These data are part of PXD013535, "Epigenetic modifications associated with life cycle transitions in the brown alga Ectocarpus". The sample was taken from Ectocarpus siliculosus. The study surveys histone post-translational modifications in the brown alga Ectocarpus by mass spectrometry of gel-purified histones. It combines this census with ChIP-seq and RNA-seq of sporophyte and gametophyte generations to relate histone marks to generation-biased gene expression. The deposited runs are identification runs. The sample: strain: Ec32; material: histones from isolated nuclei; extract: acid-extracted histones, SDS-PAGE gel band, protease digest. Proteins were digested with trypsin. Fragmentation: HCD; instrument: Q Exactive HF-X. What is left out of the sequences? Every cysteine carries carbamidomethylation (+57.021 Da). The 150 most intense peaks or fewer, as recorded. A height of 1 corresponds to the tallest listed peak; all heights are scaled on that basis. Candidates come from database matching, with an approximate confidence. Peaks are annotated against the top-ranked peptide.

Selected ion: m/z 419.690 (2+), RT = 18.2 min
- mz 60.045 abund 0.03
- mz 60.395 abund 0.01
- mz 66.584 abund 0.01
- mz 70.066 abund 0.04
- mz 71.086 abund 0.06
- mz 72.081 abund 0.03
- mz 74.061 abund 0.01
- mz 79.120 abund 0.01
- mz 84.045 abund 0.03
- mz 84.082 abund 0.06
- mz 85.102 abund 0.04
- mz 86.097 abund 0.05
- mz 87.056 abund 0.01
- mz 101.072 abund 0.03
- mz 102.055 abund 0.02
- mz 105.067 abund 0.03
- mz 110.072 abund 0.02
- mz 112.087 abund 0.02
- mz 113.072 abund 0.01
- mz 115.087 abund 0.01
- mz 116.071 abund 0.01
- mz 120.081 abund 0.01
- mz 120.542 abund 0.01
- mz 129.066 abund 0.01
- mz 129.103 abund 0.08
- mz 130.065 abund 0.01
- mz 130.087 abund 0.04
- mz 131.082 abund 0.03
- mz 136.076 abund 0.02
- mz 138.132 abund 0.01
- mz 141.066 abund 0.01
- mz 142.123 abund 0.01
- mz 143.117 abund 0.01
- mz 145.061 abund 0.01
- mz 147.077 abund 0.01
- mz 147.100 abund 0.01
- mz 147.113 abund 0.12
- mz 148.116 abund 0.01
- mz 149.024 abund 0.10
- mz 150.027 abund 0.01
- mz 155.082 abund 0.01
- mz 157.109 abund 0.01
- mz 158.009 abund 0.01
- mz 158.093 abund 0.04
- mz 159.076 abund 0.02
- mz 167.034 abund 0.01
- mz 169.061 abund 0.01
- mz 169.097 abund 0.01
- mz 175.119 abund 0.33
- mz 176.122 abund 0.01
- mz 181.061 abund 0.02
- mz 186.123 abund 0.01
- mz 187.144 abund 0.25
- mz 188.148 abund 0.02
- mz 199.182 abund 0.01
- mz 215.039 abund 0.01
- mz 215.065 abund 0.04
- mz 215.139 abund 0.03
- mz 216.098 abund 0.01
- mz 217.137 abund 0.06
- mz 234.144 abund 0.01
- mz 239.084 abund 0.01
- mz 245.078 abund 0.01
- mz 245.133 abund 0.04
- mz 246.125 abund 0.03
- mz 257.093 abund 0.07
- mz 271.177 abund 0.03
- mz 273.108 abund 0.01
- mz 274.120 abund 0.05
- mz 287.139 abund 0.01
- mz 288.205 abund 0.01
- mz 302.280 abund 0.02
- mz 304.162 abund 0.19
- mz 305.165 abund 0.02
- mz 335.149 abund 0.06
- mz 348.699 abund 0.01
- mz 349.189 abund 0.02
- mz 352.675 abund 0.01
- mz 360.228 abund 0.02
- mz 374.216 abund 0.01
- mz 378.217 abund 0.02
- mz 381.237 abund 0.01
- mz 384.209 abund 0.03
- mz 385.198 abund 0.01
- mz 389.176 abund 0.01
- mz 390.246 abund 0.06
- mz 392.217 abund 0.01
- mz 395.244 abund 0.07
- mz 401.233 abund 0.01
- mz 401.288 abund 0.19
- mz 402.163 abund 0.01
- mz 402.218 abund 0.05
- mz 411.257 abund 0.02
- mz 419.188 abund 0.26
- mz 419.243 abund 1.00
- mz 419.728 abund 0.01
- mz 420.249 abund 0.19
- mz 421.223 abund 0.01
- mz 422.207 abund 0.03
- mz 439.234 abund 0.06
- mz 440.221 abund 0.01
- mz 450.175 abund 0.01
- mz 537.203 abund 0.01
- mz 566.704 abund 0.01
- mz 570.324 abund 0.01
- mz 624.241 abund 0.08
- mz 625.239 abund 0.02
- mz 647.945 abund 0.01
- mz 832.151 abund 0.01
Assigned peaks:
175.12 y1
335.15 y2
450.18 y3
537.20 y4
624.24 y5
215.14 b2
157.11 y1-H2O
158.09 y1-NH3
74.06 a1
187.14 a2
60.05 imm. S
86.10 imm. L/I
112.09 imm. R-NH3
176.12 y1 iso1
188.15 a2 iso1
625.24 y5 iso1
Candidate: TISSDCR
Match probability: 0.98
Alternative assignments: none
Molecular formula: C31H55N11O14S
Intensity explained: 21%
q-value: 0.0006